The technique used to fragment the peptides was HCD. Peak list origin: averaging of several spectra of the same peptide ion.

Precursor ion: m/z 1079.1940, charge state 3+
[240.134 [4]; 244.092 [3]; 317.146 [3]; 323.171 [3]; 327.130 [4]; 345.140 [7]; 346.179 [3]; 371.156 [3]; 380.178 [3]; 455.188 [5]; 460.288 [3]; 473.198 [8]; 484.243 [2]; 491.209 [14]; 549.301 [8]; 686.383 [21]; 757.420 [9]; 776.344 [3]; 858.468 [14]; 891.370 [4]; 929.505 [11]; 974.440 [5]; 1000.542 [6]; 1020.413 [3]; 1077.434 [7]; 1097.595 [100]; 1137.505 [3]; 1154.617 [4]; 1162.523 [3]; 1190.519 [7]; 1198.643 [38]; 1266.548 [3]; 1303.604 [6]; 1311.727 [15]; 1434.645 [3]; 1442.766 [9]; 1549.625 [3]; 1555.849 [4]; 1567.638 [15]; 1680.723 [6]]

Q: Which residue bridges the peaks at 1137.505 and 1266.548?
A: The match is glutamate (E): gap 129.043, residue mass 129.043.

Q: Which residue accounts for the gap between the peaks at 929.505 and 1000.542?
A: A difference of 71.037 is observed; it matches alanine (A), residue mass 71.037.

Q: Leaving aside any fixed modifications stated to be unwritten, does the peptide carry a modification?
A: No.

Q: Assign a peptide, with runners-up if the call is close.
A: SSSTQPASDIYEDEGILMITPAATAPELTAR (99%)

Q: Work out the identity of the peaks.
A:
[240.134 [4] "internal PAA"; 244.092 [3] "b3-H2O"; 317.146 [3] "internal STQ"; 323.171 [3] "?"; 327.130 [4] "?"; 345.140 [7] "b4-H2O"; 346.179 [3] "internal MIT"; 371.156 [3] "internal PASD"; 380.178 [3] "?"; 455.188 [5] "?"; 460.288 [3] "y4"; 473.198 [8] "b5-H2O"; 484.243 [2] "internal PASDI"; 491.209 [14] "b5"; 549.301 [8] "y11++"; 686.383 [21] "y6"; 757.420 [9] "y7"; 776.344 [3] "?"; 858.468 [14] "y8"; 891.370 [4] "?"; 929.505 [11] "y9"; 974.440 [5] "b10"; 1000.542 [6] "y10"; 1020.413 [3] "?"; 1077.434 [7] "?"; 1097.595 [100] "y11"; 1137.505 [3] "b11"; 1154.617 [4] "?"; 1162.523 [3] "?"; 1190.519 [7] "?"; 1198.643 [38] "y12"; 1266.548 [3] "b12"; 1303.604 [6] "?"; 1311.727 [15] "y13"; 1434.645 [3] "?"; 1442.766 [9] "y14"; 1549.625 [3] "b15-H2O"; 1555.849 [4] "y15"; 1567.638 [15] "b15"; 1680.723 [6] "b16"]

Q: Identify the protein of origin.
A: Leu/Ile/Val-binding protein (livJ, P0AD96), residues 102 to 132.

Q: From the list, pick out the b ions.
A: b5, b10, b11, b12, b15 and b16.

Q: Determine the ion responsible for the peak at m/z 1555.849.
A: mz=1555.849; ion=y15; description=the last 15 residues (LMITPAATAPELTAR), charge 1+

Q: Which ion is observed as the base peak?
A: The annotation at m/z 1097.595 is y11, which stands for the last 11 residues (PAATAPELTAR), charge 1+.